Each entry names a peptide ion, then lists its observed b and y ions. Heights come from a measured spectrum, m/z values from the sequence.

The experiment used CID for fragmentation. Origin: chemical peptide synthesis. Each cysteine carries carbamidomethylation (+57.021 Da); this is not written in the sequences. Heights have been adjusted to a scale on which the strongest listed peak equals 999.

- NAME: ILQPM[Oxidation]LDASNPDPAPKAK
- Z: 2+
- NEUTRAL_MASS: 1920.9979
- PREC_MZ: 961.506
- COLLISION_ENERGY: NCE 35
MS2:
355.234 [42] b(3)
443.298 [183] y(4)
611.388 [999] y(6)
712.406 [42] b(6)
735.867 [14] y(14) 2+
784.393 [872] y(15) 2+
823.467 [225] y(8)
827.433 [98] b(7)
848.422 [113] y(16) 2+
888.453 [56] b(17) 2+
898.470 [70] b(8)
904.964 [42] y(17) 2+
937.510 [98] y(9)
985.502 [28] b(9)
1024.542 [98] y(10)
1095.579 [310] y(11)
1099.545 [141] b(10)
1210.606 [141] y(12)
1311.625 [422] b(12)
1323.690 [70] y(13)
1479.715 [42] b(14)
1567.778 [366] y(15)
$$$$

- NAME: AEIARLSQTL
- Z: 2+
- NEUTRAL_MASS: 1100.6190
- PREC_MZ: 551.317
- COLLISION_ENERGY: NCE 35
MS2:
201.087 [90] b(2)
233.150 [330] y(2)
314.171 [60] b(3)
361.208 [150] y(3)
371.216 [10] b(7) 2+
385.208 [40] b(4)
435.246 [100] b(8) 2+
448.240 [120] y(4)
451.277 [190] y(8) 2+
485.769 [999] b(9) 2+
515.798 [30] y(9) 2+
541.309 [110] b(5)
561.324 [40] y(5)
654.393 [270] b(6)
717.425 [90] y(6)
741.425 [300] b(7)
788.462 [150] y(7)
869.484 [699] b(8)
901.547 [160] y(8)
970.532 [70] b(9)
$$$$

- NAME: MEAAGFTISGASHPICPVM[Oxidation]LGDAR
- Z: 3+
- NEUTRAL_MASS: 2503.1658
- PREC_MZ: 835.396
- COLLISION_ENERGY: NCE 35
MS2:
246.156 [20] y(2)
261.090 [60] b(2)
332.127 [110] b(3)
403.165 [60] b(4)
418.204 [10] y(4)
437.726 [10] y(8) 2+
460.186 [30] b(5)
517.742 [20] y(9) 2+
531.289 [20] y(5)
607.254 [90] b(6)
622.810 [70] y(11) 2+
678.324 [30] y(6)
679.314 [20] b(14) 2+
691.339 [110] y(12) 2+
708.302 [60] b(7)
734.855 [120] y(13) 2+
735.856 [30] b(15) 2+
770.374 [90] y(14) 2+
777.392 [20] y(7)
798.885 [450] y(15) 2+
815.871 [70] b(16) 2+
821.386 [100] b(8)
842.401 [100] y(16) 2+
864.398 [10] b(17) 2+
874.445 [70] y(8)
898.943 [420] y(17) 2+
908.418 [60] b(9)
913.932 [20] b(18) 2+
949.467 [969] y(18) 2+
965.440 [20] b(10)
987.450 [20] b(19) 2+
1023.001 [440] y(19) 2+
1034.476 [80] y(9)
1036.477 [30] b(11)
1043.992 [50] b(20) 2+
1051.511 [999] y(20) 2+
1072.502 [20] b(21) 2+
1087.030 [480] y(21) 2+
1122.549 [879] y(22) 2+
1123.509 [360] b(12)
1130.016 [40] b(22) 2+
1165.534 [20] b(23) 2+
1187.070 [100] y(23) 2+
1244.613 [100] y(11)
1260.568 [30] b(13)
1470.705 [10] b(15)
$$$$

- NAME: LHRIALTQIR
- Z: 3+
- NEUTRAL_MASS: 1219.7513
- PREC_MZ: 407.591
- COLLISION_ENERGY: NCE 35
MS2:
175.119 [21] y(1)
204.129 [32] b(3) 2+
251.150 [138] b(2)
259.158 [64] y(4) 2+
260.671 [43] b(4) 2+
288.203 [138] y(2)
296.190 [330] b(5) 2+
315.700 [21] y(5) 2+
351.219 [85] y(6) 2+
352.732 [372] b(6) 2+
416.262 [170] y(3)
467.285 [74] b(8) 2+
485.811 [393] y(8) 2+
517.309 [361] y(4)
520.335 [21] b(4)
523.827 [32] b(9) 2+
554.341 [999] y(9) 2+
591.373 [106] b(5)
630.393 [170] y(5)
701.430 [64] y(6)
704.457 [43] b(6)
$$$$

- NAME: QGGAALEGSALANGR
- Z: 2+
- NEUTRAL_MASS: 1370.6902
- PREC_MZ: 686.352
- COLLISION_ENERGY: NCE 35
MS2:
232.140 [120] y(2)
243.109 [30] b(3)
314.146 [80] b(4)
346.183 [220] y(3)
385.183 [60] b(5)
417.220 [440] y(4)
494.265 [20] y(10) 2+
498.267 [110] b(6)
529.783 [20] y(11) 2+
530.305 [340] y(5)
565.302 [30] y(12) 2+
593.812 [30] y(13) 2+
601.342 [240] y(6)
622.323 [30] y(14) 2+
627.310 [190] b(7)
745.395 [999] y(8)
771.363 [40] b(9)
842.400 [90] b(10)
874.438 [879] y(9)
955.484 [120] b(11)
987.522 [390] y(10)
1026.521 [100] b(12)
1058.559 [200] y(11)
1129.596 [30] y(12)
1140.564 [50] b(13)
1186.617 [30] y(13)
$$$$

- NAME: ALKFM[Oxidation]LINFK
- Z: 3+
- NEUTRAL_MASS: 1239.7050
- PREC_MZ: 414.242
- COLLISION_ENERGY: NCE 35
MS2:
157.115 [120] b(3) 2+
185.128 [80] b(2)
304.167 [20] b(5) 2+
360.709 [30] b(6) 2+
391.217 [20] y(6) 2+
408.224 [100] y(3)
464.752 [20] y(7) 2+
521.308 [60] y(4)
528.799 [999] y(8) 2+
585.341 [240] y(9) 2+
607.327 [20] b(5)
634.392 [40] y(5)
720.411 [20] b(6)
$$$$

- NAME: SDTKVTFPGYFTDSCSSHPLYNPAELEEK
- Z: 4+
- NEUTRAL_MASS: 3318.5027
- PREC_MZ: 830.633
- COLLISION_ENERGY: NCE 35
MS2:
266.142 [10] b(5) 2+
276.155 [20] y(2)
304.114 [10] b(3)
324.166 [20] y(5) 2+
390.200 [10] b(7) 2+
405.198 [30] y(3)
408.211 [50] y(7) 2+
432.209 [50] b(4)
438.727 [40] b(8) 2+
465.232 [40] y(8) 2+
467.237 [50] b(9) 2+
480.577 [20] y(12) 3+
509.588 [20] y(13) 3+
518.282 [30] y(4)
531.277 [50] b(5)
538.598 [40] y(14) 3+
546.764 [30] y(9) 2+
548.769 [140] b(10) 2+
591.942 [10] y(15) 3+
603.306 [20] y(10) 2+
620.953 [30] y(16) 3+
622.303 [170] b(11) 2+
632.325 [120] b(6)
647.325 [60] y(5)
651.832 [130] y(11) 2+
659.295 [90] y(17) 3+
672.827 [170] b(12) 2+
692.977 [100] y(18) 3+
705.642 [20] b(19) 3+
718.362 [60] y(6)
720.362 [290] y(12) 2+
730.341 [160] b(13) 2+
742.000 [539] y(19) 3+
743.337 [150] b(20) 3+
763.878 [190] y(13) 2+
773.857 [190] b(14) 2+
779.393 [410] b(7)
796.355 [190] y(20) 3+
797.691 [170] b(21) 3+
807.394 [230] y(14) 2+
815.415 [270] y(7)
835.706 [10] b(22) 3+
847.713 [470] y(22) 3+
853.872 [30] b(15) 2+
868.057 [60] b(23) 3+
876.446 [50] b(8)
887.409 [100] y(15) 2+
891.736 [70] b(24) 3+
897.388 [220] b(16) 2+
929.457 [130] y(8)
930.925 [290] y(16) 2+
933.468 [300] b(9)
934.750 [160] b(25) 3+
940.904 [140] b(17) 2+
963.441 [60] y(25) 3+
972.445 [50] b(26) 3+
988.439 [619] y(17) 2+
1006.139 [70] y(26) 3+
1009.433 [110] b(18) 2+
1015.459 [80] b(27) 3+
1038.963 [999] y(18) 2+
1039.822 [609] y(27) 3+
1057.960 [40] b(19) 2+
1058.473 [50] b(28) 3+
1078.164 [80] y(28) 3+
1092.521 [60] y(9)
1096.531 [230] b(10)
1112.497 [649] y(19) 2+
1114.502 [100] b(20) 2+
1194.028 [50] y(20) 2+
1196.034 [40] b(21) 2+
1205.605 [20] y(10)
1222.539 [80] y(21) 2+
1243.599 [60] b(11)
1253.055 [20] b(22) 2+
1271.066 [20] y(22) 2+
1302.658 [30] y(11)
1401.621 [30] b(25) 2+
$$$$

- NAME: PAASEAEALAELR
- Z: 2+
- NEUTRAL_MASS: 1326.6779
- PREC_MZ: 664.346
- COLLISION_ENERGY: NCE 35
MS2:
240.134 [141] b(3)
288.203 [282] y(2)
327.166 [172] b(4)
336.706 [20] y(6) 2+
401.227 [101] y(7) 2+
417.246 [313] y(3)
456.209 [303] b(5)
488.283 [797] y(4)
501.267 [71] y(9) 2+
527.246 [272] b(6)
544.783 [71] y(10) 2+
580.301 [61] y(11) 2+
601.367 [626] y(5)
615.820 [151] y(12) 2+
656.289 [767] b(7)
672.404 [565] y(6)
727.326 [323] b(8)
801.446 [686] y(7)
840.410 [404] b(9)
872.484 [999] y(8)
911.447 [161] b(10)
1001.526 [323] y(9)
1040.490 [182] b(11)
1088.558 [494] y(10)
1153.573 [151] b(12)
1159.595 [474] y(11)
1230.632 [121] y(12)
$$$$

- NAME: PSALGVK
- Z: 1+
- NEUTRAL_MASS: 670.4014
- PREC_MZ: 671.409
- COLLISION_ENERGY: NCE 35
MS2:
246.181 [20] y(2)
256.129 [180] b(3)
303.203 [270] y(3)
369.213 [190] b(4)
416.287 [270] y(4)
426.235 [410] b(5)
487.324 [280] y(5)
525.303 [999] b(6)
574.356 [110] y(6)
$$$$

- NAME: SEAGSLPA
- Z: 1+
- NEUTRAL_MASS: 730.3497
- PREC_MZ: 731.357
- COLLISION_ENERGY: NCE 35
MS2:
300.192 [20] y(3)
515.282 [50] y(6)
545.257 [999] b(6)
642.309 [20] b(7)
$$$$

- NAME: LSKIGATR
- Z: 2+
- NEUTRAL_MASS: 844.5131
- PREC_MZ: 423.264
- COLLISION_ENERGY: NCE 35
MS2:
175.119 [45] y(1)
201.123 [45] b(2)
276.167 [30] y(2)
323.206 [865] y(6) 2+
329.218 [179] b(3)
347.204 [60] y(3)
366.722 [507] y(7) 2+
404.225 [999] y(4)
442.302 [403] b(4)
499.324 [30] b(5)
517.309 [999] y(5)
570.361 [15] b(6)
645.404 [179] y(6)
671.409 [30] b(7)
732.436 [75] y(7)
$$$$

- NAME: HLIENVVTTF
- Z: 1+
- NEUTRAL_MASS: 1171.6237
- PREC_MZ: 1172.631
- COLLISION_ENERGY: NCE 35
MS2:
364.234 [30] b(3)
493.277 [80] b(4)
566.318 [10] y(5)
607.320 [100] b(5)
706.388 [659] b(6)
805.457 [999] b(7)
809.404 [20] y(7)
906.504 [430] b(8)
922.488 [30] y(8)
1007.552 [699] b(9)
$$$$

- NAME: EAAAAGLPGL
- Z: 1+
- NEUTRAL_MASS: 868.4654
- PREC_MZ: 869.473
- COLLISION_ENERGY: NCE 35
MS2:
286.176 [50] y(3)
399.260 [20] y(4)
414.198 [10] b(5)
456.282 [30] y(5)
471.220 [50] b(6)
527.319 [30] y(6)
584.304 [999] b(7)
598.356 [20] y(7)
681.357 [20] b(8)
738.378 [40] b(9)
$$$$